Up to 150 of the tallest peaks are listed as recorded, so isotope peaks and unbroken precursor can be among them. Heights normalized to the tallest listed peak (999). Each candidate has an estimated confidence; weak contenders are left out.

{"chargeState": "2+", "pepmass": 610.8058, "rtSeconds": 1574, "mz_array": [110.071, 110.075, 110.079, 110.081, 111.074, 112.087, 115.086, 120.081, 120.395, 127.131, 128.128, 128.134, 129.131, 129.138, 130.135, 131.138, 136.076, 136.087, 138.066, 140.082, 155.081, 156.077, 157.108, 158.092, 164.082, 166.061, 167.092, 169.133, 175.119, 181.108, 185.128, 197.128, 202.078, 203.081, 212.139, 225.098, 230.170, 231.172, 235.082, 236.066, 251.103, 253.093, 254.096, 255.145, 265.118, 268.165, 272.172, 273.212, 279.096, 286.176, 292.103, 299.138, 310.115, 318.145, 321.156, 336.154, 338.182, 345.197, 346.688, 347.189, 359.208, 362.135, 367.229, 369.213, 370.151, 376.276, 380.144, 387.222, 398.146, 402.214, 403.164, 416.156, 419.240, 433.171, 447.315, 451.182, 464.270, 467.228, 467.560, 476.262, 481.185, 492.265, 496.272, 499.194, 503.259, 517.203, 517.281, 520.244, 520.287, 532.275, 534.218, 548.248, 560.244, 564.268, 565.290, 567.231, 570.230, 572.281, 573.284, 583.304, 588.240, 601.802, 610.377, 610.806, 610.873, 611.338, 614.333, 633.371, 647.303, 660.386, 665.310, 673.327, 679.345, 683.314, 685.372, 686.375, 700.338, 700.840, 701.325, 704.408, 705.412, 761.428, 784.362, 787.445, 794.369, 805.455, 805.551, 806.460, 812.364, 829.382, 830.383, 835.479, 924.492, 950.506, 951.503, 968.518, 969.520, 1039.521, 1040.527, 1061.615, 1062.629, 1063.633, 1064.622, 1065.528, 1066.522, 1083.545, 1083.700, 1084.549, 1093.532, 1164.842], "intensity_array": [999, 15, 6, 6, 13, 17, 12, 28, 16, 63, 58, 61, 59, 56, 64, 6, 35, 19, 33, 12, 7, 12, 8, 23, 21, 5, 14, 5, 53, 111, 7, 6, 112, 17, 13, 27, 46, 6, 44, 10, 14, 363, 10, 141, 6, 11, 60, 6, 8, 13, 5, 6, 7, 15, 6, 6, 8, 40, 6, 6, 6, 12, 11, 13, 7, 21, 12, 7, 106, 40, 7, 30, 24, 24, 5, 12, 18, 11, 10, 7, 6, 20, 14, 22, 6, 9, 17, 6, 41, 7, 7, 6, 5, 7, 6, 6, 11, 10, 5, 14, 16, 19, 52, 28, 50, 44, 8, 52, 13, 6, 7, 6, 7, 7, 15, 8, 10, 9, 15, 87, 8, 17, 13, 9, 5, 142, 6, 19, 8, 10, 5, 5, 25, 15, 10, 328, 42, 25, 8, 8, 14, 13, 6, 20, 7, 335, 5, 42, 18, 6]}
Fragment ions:
175.119 → y1
272.172 → y2
419.240 → y3
520.287 → y4
633.371 → y5
704.408 → y6
805.455 → y7
968.518 → y8
1083.545 → y9
253.093 → b2
416.156 → b3
517.203 → b4
588.240 → b5
701.325 → b6
157.108 → y1-H2O
158.092 → y1-NH3
255.145 → y2-NH3
402.214 → y3-NH3
503.259 → y4-NH3
787.445 → y7-H2O
950.506 → y8-H2O
1065.528 → y9-H2O
235.082 → b2-H2O
398.146 → b3-H2O
499.194 → b4-H2O
570.230 → b5-H2O
683.314 → b6-H2O
784.362 → b7-H2O
225.098 → a2
560.244 → a5
673.327 → a6
601.802 → precursor-H2O++
610.806 → precursor++
185.128 → internal-AL
251.103 → internal-DY-CO
265.118 → internal-YT
268.165 → internal-TAL-H2O
279.096 → internal-DY
286.176 → internal-TAL
318.145 → internal-YTA-H2O
336.154 → internal-YTA
362.135 → internal-DYT-H2O
380.144 → internal-DYT
387.222 → internal-TALT
451.182 → internal-DYTA
110.071 → imm. H
112.087 → imm. R-NH3
120.081 → imm. F
136.076 → imm. Y
127.131 → tag reporter
128.128 → tag reporter
128.134 → tag reporter
129.131 → tag reporter
129.138 → tag reporter
130.135 → tag reporter
131.138 → tag reporter
254.096 → b2 iso1
705.412 → y6 iso1
806.460 → y7 iso1
951.503 → y8-H2O iso1
969.520 → y8 iso1
1066.522 → y9-H2O iso1
1084.549 → y9 iso1
Best match: HDYTALTFPR
Confidence: almost certain, 99%
Modified residues: none
Intensity explained: 75%
Cleavages seen: 9 of 9
Precursor neutral mass: 1219.597 Da

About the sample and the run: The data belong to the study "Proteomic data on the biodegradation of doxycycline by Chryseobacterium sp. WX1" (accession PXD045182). Origin (species): Chryseobacterium sp. P567. Sample details: strain: WX1; material: cells; time: 24 h; medium: doxycycline degradation medium. enzyme=trypsin. Fragment spectra were generated by HCD and measured on Orbitrap Exploris 480.